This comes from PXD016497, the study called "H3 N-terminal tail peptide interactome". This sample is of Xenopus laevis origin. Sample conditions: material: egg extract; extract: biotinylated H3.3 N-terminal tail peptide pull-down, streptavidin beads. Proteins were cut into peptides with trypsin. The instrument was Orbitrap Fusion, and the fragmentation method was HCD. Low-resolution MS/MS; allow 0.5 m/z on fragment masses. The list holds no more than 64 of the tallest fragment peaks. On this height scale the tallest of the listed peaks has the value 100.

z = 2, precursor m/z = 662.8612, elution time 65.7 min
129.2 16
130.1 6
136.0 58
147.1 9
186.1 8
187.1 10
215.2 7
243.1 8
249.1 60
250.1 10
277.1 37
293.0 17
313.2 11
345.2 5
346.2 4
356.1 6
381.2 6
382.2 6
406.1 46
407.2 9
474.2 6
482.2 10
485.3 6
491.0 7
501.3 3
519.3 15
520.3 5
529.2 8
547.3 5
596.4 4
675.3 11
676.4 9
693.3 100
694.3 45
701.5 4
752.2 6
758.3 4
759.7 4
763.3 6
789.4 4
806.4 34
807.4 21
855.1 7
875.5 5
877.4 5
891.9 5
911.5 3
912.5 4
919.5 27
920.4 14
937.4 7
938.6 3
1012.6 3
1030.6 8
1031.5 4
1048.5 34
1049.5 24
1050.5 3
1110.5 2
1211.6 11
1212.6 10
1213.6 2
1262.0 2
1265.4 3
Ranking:
1. IYELLPNTSFK (almost certain)
Modified residues: none | Monoisotopic mass: 1323.7075 Da | Precursor mass error: +0.3 ppm | Share of listed intensity explained: 74% | Cleavages seen: 9 of 10
Peak labels: 147.1 [y1], 381.2 [y3], 482.2 [y4], 596.4 [y5], 693.3 [y6], 806.4 [y7], 919.5 [y8], 1048.5 [y9], 1211.6 [y10], 277.1 [b2], 406.1 [b3], 519.3 [b4], 129.2 [y1-H2O], 675.3 [y6-H2O], 789.4 [y7-NH3], 1030.6 [y9-H2O], 501.3 [b4-H2O], 249.1 [a2], 136.0 [Imm-Y], 407.2 [b3 13C], 520.3 [b4 13C], 694.3 [y6 13C], 807.4 [y7 13C], 920.4 [y8 13C], 1049.5 [y9 13C], 1212.6 [y10 13C]